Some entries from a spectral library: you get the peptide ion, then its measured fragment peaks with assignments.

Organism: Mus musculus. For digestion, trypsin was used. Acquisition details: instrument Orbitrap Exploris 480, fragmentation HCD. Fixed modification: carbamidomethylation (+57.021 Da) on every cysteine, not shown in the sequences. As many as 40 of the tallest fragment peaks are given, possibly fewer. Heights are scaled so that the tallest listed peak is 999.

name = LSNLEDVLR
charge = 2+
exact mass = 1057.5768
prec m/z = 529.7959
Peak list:
- 110.071,438
- 120.080,159
- 129.102,332
- 130.086,119
- 136.075,142
- 147.113,210
- 173.128,182 = a2
- 175.119,202 = y1
- 185.091,112
- 195.088,173
- 199.180,999
- 200.139,156
- 201.123,149 = b2
- 227.175,168
- 228.134,152
- 239.114,309
- 244.165,579
- 258.144,154
- 352.199,119
- 355.196,157
- 387.271,122 = y3
- 466.240,140
- 502.299,131 = y4
- 536.282,210
- 552.806,290
- 559.262,145
- 569.329,524
- 579.325,199
- 631.339,229 = y5
- 678.396,119
- 692.338,223
- 699.339,163
- 744.424,139 = y6
- 802.345,138
- 807.436,151
- 812.429,118
- 858.463,173 = y7
- 861.442,211
- 945.494,221 = y8
- 1007.546,140
Certainty: 99%

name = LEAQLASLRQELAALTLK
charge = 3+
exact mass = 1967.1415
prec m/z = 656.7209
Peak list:
- 110.071,131
- 120.081,540
- 129.102,826 = y1-H2O
- 130.086,196 = y1-NH3
- 136.075,282
- 147.113,449 = y1
- 155.118,173
- 173.128,217
- 175.119,151
- 183.112,214
- 197.129,145
- 199.181,132
- 200.104,251
- 200.139,855
- 201.123,466
- 215.139,999 = a2
- 227.790,162
- 228.133,249
- 229.117,216
- 243.134,901 = b2
- 260.196,278 = y2
- 361.244,283 = y3
- 478.266,293
- 591.341,138
- 628.358,166
- 636.341,181
- 671.908,207 = y12(2+)
- 707.422,435 = y13(2+)
- 763.965,272 = y14(2+)
- 764.467,381 = y14(2+) iso1
- 802.444,407
- 814.409,152
- 827.993,156 = y15(2+)
- 828.506,189
- 863.517,598 = y16(2+)
- 871.478,143
- 901.517,150
- 928.038,184 = y17(2+)
- 940.533,142
- 1142.584,283
Certainty: 99%

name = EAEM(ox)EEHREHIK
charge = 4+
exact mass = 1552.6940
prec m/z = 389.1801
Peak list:
- 110.062,80
- 110.071,382 = imm(H)
- 129.102,433 = y1-H2O
- 130.086,294 = y1-NH3
- 147.113,403 = y1
- 155.081,999
- 167.082,191
- 173.092,143 = a2
- 175.118,85
- 182.064,84
- 183.076,201 = b2-H2O
- 195.076,341
- 213.087,124
- 227.784,99
- 227.811,98
- 259.074,87
- 260.198,108 = y2
- 294.864,73
- 312.873,103
- 325.067,84
- 372.513,85
- 387.534,90
- 409.681,78
- 410.232,169 = y6(2+)
- 418.873,114
- 424.542,314
- 445.878,95
- 465.750,81 = y7-H2O(2+)
- 474.756,110 = y7(2+)
- 483.702,72
- 492.717,220
- 506.717,153
- 524.716,99
- 530.272,205 = y8-H2O(2+)
- 539.276,188 = y8(2+)
- 572.271,90
- 580.796,122 = y9-CH4SO(2+)
- 583.333,72
- 612.795,90 = y9(2+)
- 818.359,89
Certainty: 99%

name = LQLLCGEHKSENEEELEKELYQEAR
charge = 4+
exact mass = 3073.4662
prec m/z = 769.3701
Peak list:
- 110.071,129 = imm(H)
- 129.102,455
- 131.118,666
- 136.075,134 = imm(Y)
- 175.119,136 = y1
- 199.180,286
- 214.155,138 = a2
- 225.123,315 = b2-NH3
- 240.134,125
- 242.149,999 = b2
- 246.156,290 = y2
- 355.234,255 = b3
- 503.257,168 = y4
- 518.774,191 = y8(2+)
- 666.321,357 = y5
- 737.099,119
- 751.403,155
- 753.339,136
- 778.334,131
- 779.405,401 = y6
- 838.419,113
- 869.729,238 = y21(3+)
- 870.059,415 = y21(3+) iso1
- 890.419,117 = y14(2+)
- 907.421,278 = y22(3+)
- 908.443,784 = y7
- 939.448,112
- 945.119,361 = y23(3+)
- 945.452,750 = y23(3+) iso1
- 968.540,236
- 982.132,149
- 998.458,209 = y16(2+)
- 1036.542,327 = y8
- 1062.513,150 = y17(2+)
- 1131.043,115 = y18(2+)
- 1165.583,272 = y9
- 1224.567,143
- 1278.670,118 = y10
- 1311.587,114
- 1312.587,121
Certainty: 99%

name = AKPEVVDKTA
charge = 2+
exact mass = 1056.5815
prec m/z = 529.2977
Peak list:
- 110.071,63
- 129.102,999
- 136.075,29
- 147.113,26
- 169.097,26
- 173.092,24 = y2-H2O
- 175.119,88
- 183.112,22 = b2-NH3
- 191.102,53 = y2
- 199.107,58
- 200.139,92 = b2
- 226.119,28
- 227.102,135
- 244.129,61
- 272.171,51
- 303.213,97
- 319.198,30 = y3
- 326.171,113 = internal-PEV
- 354.190,25
- 376.201,24
- 385.209,29
- 408.713,38
- 420.725,30 = y8-H2O(2+)
- 425.241,52 = b8-H2O(2+)
- 429.732,157 = y8(2+)
- 434.224,40 = y4
- 512.282,25
- 533.292,44 = y5
- 540.265,96 = internal-PEVVD
- 632.361,65 = y6
- 648.331,48
- 668.360,74 = internal-PEVVDK
- 719.368,42
- 733.387,24
- 761.405,32 = y7
- 769.411,45
- 816.420,218
- 828.423,24
- 840.453,24 = y8-H2O
- 858.456,140 = y8
Certainty: 99%